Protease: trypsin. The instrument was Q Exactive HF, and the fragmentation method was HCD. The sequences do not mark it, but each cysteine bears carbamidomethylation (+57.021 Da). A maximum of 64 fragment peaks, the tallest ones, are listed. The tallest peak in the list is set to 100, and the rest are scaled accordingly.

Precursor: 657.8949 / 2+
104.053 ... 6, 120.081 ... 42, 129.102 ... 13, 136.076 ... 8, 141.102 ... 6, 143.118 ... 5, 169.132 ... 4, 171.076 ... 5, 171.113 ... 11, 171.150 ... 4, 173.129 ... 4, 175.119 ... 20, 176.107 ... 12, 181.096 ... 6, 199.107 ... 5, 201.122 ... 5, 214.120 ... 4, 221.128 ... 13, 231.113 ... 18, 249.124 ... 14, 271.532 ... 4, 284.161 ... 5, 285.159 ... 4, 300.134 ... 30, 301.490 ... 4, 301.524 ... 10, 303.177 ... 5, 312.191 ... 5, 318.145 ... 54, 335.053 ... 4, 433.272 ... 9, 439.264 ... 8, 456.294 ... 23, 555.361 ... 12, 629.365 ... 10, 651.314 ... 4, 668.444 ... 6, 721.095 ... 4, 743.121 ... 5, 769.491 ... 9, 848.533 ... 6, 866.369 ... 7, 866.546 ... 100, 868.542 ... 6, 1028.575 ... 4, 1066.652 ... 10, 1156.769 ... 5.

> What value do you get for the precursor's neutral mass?
The neutral mass is 1313.775 Da, from (m/z − 1.00728) × 2.

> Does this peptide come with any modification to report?
No, nothing to report.

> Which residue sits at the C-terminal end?
Residue: arginine (R).

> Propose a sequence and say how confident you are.
FTSLPTLVPALR
Reliability: 99%

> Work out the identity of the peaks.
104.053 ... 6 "?", 120.081 ... 42 "Imm-F", 129.102 ... 13 "?", 136.076 ... 8 "?", 141.102 ... 6 "?", 143.118 ... 5 "?", 169.132 ... 4 "?", 171.076 ... 5 "?", 171.113 ... 11 "internal PT-CO", 171.150 ... 4 "?", 173.129 ... 4 "internal SL-CO", 175.119 ... 20 "y(1)", 176.107 ... 12 "?", 181.096 ... 6 "internal PT-H2O", 199.107 ... 5 "internal PT", 201.122 ... 5 "internal SL", 214.120 ... 4 "?", 221.128 ... 13 "a(2)", 231.113 ... 18 "b(2)-H2O", 249.124 ... 14 "b(2)", 271.532 ... 4 "?", 284.161 ... 5 "?", 285.159 ... 4 "?", 300.134 ... 30 "?", 301.490 ... 4 "?", 301.524 ... 10 "?", 303.177 ... 5 "?", 312.191 ... 5 "internal LPT", 318.145 ... 54 "b(3)-H2O", 335.053 ... 4 "?", 433.272 ... 9 "?", 439.264 ... 8 "y(4)-NH3", 456.294 ... 23 "y(4)", 555.361 ... 12 "y(5)", 629.365 ... 10 "?", 651.314 ... 4 "?", 668.444 ... 6 "y(6)", 721.095 ... 4 "?", 743.121 ... 5 "?", 769.491 ... 9 "y(7)", 848.533 ... 6 "y(8)-H2O", 866.369 ... 7 "?", 866.546 ... 100 "y(8)", 868.542 ... 6 "?", 1028.575 ... 4 "?", 1066.652 ... 10 "y(10)", 1156.769 ... 5 "?".

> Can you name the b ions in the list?
b2.

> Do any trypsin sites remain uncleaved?
It has none.

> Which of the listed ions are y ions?
y1, y4, y5, y6, y7, y8 and y10.

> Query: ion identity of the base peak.
m/z 866.546, ion y(8), the last 8 residues (PTLVPALR), charge 1+.